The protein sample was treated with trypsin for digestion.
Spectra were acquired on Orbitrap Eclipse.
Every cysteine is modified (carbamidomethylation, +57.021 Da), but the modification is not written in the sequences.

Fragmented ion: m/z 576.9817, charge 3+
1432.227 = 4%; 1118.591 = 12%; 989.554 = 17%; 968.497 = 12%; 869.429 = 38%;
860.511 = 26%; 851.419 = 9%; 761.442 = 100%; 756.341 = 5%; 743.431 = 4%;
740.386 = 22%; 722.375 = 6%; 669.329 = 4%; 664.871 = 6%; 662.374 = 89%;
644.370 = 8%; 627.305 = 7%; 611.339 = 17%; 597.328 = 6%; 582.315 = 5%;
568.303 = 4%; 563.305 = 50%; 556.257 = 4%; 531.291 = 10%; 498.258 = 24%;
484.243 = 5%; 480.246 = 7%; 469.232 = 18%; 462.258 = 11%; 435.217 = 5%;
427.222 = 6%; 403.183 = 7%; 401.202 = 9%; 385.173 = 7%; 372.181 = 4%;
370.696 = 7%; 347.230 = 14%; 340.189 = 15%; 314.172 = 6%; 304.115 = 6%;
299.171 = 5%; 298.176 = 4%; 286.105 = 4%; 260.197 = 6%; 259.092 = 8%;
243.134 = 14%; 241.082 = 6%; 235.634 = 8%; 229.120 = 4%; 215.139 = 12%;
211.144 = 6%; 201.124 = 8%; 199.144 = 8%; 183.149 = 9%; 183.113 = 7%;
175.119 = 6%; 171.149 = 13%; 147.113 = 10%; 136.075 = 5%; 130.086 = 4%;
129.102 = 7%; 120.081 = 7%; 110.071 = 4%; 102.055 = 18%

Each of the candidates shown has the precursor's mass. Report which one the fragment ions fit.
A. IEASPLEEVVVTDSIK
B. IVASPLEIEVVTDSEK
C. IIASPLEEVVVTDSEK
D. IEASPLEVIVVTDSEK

Choice A, IEASPLEEVVVTDSIK. Looking at matched b and y ions, we get 19 for A, 1 for B, 1 for C and 10 for D.

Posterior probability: 0.99
Fragment assignments:
102.055,immonium E
129.102,y1-H2O
130.086,y1-NH3
147.113,y1
171.149,internal-VV-CO
183.113,internal-VT-H2O
183.149,internal-PL-CO
199.144,internal-VV
201.124,internal-VT
211.144,internal-PL
215.139,a2
229.120,internal-EV
241.082,internal-EE-H2O
243.134,b2
259.092,internal-EE
260.197,y2
286.105,internal-TDS-H2O
298.176,internal-SPL
304.115,internal-TDS
314.172,b3
340.189,internal-PLE
347.230,y3
372.181,internal-LEE
385.173,internal-EASP
401.202,b4
403.183,internal-VTDS
427.222,internal-SPLE
462.258,y4
469.232,internal-PLEE
480.246,b5-H2O
498.258,b5
563.305,y5
568.303,internal-PLEEV
611.339,b6
644.370,y6-H2O
662.374,y6
664.871,y12^2+
722.375,b7-H2O
740.386,b7
743.431,y7-H2O
761.442,y7
851.419,b8-H2O
860.511,y8
869.429,b8
968.497,b9
989.554,y9
1118.591,y10